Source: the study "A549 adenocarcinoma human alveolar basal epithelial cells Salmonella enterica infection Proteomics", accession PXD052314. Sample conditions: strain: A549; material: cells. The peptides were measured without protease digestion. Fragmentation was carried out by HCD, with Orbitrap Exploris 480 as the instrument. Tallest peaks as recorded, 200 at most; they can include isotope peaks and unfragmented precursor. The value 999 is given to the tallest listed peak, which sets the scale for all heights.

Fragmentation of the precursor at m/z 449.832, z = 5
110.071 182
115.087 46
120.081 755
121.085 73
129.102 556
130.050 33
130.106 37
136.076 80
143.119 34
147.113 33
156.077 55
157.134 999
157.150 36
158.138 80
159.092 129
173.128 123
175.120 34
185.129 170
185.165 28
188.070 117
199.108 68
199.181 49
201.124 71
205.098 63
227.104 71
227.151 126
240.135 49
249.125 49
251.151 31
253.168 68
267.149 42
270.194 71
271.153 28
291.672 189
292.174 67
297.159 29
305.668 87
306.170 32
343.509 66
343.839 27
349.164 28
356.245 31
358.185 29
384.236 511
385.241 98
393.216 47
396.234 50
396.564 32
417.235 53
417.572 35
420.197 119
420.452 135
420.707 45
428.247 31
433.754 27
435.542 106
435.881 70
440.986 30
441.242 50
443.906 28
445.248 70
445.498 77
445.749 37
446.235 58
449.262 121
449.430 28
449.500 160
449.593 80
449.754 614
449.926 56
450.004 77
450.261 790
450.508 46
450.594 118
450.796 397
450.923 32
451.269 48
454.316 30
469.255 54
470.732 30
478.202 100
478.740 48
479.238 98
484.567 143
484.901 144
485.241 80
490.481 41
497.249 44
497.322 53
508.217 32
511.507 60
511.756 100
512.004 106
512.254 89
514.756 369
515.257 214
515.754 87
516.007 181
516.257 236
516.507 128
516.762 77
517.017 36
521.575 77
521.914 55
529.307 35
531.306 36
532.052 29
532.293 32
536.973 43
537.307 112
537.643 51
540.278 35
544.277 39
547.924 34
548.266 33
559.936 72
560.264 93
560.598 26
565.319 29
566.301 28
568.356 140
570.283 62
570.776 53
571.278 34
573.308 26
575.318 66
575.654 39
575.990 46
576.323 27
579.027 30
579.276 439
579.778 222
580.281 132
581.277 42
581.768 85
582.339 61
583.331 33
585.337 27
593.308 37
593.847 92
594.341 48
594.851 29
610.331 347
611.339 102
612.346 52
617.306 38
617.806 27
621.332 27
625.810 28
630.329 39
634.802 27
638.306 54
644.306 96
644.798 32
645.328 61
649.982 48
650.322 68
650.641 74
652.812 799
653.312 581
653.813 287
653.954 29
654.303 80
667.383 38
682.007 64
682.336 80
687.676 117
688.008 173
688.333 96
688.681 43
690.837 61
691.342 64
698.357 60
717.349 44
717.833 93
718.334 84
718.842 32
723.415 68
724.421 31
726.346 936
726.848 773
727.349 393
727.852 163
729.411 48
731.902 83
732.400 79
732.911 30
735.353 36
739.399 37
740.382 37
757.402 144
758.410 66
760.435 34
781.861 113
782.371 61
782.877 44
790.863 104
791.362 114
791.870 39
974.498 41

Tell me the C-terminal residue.
Alanine, i.e. A.

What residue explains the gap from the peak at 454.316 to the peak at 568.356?
Difference 114.040, in line with asparagine (N) (residue mass 114.043).

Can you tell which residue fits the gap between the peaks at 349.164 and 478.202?
The gap equals 129.038 and corresponds to glutamate (E), which has a residue mass of 129.043.

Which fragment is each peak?
m/z 349.164: y3 +RCA
m/z 478.202: y4 +E
m/z 735.353: y6 +KE
m/z 446.235: y7^2+ +R
m/z 514.756: y8^2+ +H
m/z 343.509: y8^3+
m/z 579.276: y9^2+ +E
m/z 652.812: y10^2+ +F
m/z 435.542: y10^3+
m/z 726.346: y11^2+ +F
m/z 484.567: y11^3+
m/z 790.863: y12^2+ +E
m/z 559.936: y13^3+ +P
m/z 649.982: y15^3+ +RN
m/z 687.676: y16^3+ +L
m/z 185.129: b2 +AI
m/z 454.316: b4 +LR
m/z 568.356: b5 +N
m/z 644.306: y10-NH3^2+
m/z 717.349: y11-H2O^2+
m/z 717.833: y11-NH3^2+
m/z 781.861: y12-H2O^2+
m/z 157.134: a2
m/z 199.108: internal PE-CO
m/z 227.104: internal PE
m/z 270.194: internal LR
m/z 271.153: internal RN
m/z 384.236: internal LRN
m/z 497.249: internal RNPE
m/z 497.322: internal ILRN
m/z 110.071: imm. H
m/z 120.081: imm. F
m/z 121.085: imm. F isotope
m/z 158.138: a2 isotope
m/z 385.241: internal LRN isotope
m/z 435.881: y10^3+ isotope
m/z 484.901: y11^3+ isotope
m/z 515.257: y8^2+ isotope
m/z 515.754: y8^2+ 2nd isotope
m/z 579.778: y9^2+ isotope
m/z 580.281: y9^2+ 2nd isotope
m/z 650.322: y15^3+ isotope
m/z 653.312: y10^2+ isotope
m/z 653.813: y10^2+ 2nd isotope
m/z 688.008: y16^3+ isotope
m/z 718.334: y11-NH3^2+ isotope
m/z 718.842: y11-NH3^2+ 2nd isotope
m/z 726.848: y11^2+ isotope
m/z 727.349: y11^2+ 2nd isotope
m/z 727.852: y11^2+ 3rd isotope
m/z 791.362: y12^2+ isotope
m/z 791.870: y12^2+ 2nd isotope

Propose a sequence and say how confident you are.
1) AILRNPEFFEHRKEERCA (0.99)

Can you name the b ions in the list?
b2, b4 and b5.

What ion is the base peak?
The ion at m/z 157.134 is a2, corresponding to the first 2 residues (AI), charge 1+, minus CO.